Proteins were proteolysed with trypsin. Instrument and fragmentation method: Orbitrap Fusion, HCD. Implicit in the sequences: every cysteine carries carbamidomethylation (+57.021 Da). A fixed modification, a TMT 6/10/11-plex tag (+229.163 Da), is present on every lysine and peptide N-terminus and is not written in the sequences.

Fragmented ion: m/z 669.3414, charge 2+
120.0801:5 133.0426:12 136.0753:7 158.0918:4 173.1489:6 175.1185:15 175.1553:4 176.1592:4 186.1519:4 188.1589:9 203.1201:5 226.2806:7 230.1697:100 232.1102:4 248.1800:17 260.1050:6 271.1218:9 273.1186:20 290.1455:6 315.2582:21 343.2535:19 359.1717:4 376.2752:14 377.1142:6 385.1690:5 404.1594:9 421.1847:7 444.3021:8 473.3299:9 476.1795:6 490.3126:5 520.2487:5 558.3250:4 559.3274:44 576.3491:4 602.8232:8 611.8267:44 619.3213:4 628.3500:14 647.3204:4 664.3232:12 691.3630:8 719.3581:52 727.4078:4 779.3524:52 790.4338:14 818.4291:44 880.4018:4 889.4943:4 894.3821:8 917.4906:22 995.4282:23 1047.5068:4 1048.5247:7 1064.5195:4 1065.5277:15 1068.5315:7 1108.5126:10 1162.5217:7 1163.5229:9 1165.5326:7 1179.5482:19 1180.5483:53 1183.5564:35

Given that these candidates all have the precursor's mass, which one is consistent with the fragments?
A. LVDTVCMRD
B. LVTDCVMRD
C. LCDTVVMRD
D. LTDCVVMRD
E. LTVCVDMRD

D fits best. Matched b and y ions stand at 7 for A, 9 for B, 11 for C, 15 for D and 9 for E.

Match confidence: 99%
Peak assignments: 230.17 cleaved tag, 719.36 b4, 779.35 y6, 559.33 b3, 818.43 b5, 995.43 y8, 917.49 b6, 315.26 a1, 273.12 y2-NH3, 343.25 b1, 790.43 a5, 133.04 imm. C(cam), 404.16 y3-NH3, 444.30 b2, 602.82 b8 2+, 894.38 y7, 691.36 a4, 1048.52 b7, 421.18 y3, 377.11 internal TDC, 476.18 internal TDCV, 290.15 y2, 520.25 y4, 359.17 internal CVV, 619.32 y5, 889.49 a6